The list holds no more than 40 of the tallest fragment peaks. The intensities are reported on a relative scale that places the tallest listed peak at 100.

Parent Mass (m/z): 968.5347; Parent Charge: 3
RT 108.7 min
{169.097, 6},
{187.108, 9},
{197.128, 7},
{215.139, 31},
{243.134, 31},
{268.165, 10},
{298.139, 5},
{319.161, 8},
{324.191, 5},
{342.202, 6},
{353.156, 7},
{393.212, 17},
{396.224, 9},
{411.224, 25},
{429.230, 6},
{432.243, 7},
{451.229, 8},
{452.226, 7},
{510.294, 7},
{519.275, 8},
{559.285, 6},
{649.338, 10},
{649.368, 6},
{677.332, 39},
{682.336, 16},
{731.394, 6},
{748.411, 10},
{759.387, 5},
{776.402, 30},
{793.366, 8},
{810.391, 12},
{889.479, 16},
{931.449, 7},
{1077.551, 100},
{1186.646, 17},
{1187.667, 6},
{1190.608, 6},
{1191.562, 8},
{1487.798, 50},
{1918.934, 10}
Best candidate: ELVSVLPGAVTNHVPSLIPGIQYSLGDK (strong)
Elemental formula: C132H215N33O40
Mass error: +0.6 ppm
Matched intensity: 66%
Neutral mass: 2902.582 Da
Order taken from the database: E1-L2, V5-V14, P15-I18, P19-I21, G26-K28
Annotation:
y(3)	319.16
y(4)	432.24
y(5)	519.28
y(6)	682.34
y(7)	810.39
y(10)	1077.55
y(14)	1487.80
b(2)	243.13
b(3)	342.20
b(4)	429.23
y(7)-NH3	793.37
b(3)-H2O	324.19
b(4)-H2O	411.22
b(5)-H2O	510.29
b(15)-H2O++	748.41
a(2)	215.14
internal VS-H2O	169.10
internal VS	187.11
internal VP	197.13
internal LPG	268.17
internal TNH	353.16
internal PGIQ	396.22
internal VTNH	452.23
internal PGIQY	559.29

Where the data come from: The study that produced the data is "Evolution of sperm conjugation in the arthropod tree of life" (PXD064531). Enzymatic digestion was performed using trypsin. Which instrument? Orbitrap Fusion Lumos.